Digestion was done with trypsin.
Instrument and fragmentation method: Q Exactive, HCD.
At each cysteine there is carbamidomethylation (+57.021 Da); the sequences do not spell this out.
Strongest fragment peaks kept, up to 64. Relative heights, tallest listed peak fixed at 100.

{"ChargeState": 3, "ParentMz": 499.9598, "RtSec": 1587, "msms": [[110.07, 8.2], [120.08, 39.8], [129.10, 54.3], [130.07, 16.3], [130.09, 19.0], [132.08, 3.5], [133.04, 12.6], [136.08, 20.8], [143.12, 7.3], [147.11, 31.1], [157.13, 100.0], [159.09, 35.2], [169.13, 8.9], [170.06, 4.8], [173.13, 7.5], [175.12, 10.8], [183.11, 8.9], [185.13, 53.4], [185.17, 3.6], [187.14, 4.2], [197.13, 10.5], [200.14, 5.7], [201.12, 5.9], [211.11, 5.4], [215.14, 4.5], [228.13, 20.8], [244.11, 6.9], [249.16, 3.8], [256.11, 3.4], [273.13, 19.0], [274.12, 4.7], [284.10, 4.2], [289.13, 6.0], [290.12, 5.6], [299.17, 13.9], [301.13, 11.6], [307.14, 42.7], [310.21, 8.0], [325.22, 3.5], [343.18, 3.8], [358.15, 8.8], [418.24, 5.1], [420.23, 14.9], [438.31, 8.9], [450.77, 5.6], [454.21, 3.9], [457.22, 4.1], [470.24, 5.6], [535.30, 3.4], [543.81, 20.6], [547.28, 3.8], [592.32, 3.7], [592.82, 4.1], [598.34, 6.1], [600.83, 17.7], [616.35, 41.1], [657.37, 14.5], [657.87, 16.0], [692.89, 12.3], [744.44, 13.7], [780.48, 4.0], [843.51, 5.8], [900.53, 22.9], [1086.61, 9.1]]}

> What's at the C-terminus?
K, that is, lysine.

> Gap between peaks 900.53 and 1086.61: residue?
Observed difference: 186.08. Matching residue: tryptophan (W). Residue mass: 186.08.

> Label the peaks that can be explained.
147.11 = y1, 307.14 = y2, 420.23 = y3, 616.35 = y5, 744.44 = y6, 843.51 = y7, 900.53 = y8, 450.77 = y8^2, 1086.61 = y9, 543.81 = y9^2, 600.83 = y10^2, 657.37 = y11^2, 692.89 = y12^2, 185.13 = b2, 598.34 = b5, 129.10 = y1-H2O, 130.09 = y1-NH3, 289.13 = y2-H2O, 290.12 = y2-NH3, 535.30 = y9-NH3^2, 592.32 = y10-NH3^2, 157.13 = a2, 169.13 = internal PV-CO, 197.13 = internal PV, 200.14 = internal LN-CO, 228.13 = internal LN, 244.11 = internal WG, 273.13 = internal NW-CO, 274.12 = internal LC, 299.17 = internal ALN, 301.13 = internal NW, 310.21 = internal PVL, 325.22 = internal VKP, 343.18 = internal WGV, 358.15 = internal NWG, 438.31 = internal KPVL, 457.22 = internal NWGV, 470.24 = internal PVLC, 133.04 = immonium C(cam), 159.09 = immonium W, 592.82 = y10-NH3^2 13C, 657.87 = y11^2 13C

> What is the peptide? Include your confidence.
1. LALNWGVKPVLCK (confidence 0.99)

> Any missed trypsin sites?
There are none.

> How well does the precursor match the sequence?
The error is +2.6 ppm relative to the theoretical m/z of 499.9585.

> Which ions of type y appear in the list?
y1, y2, y3, y5, y6, y7, y8, y9, y10, y11 and y12.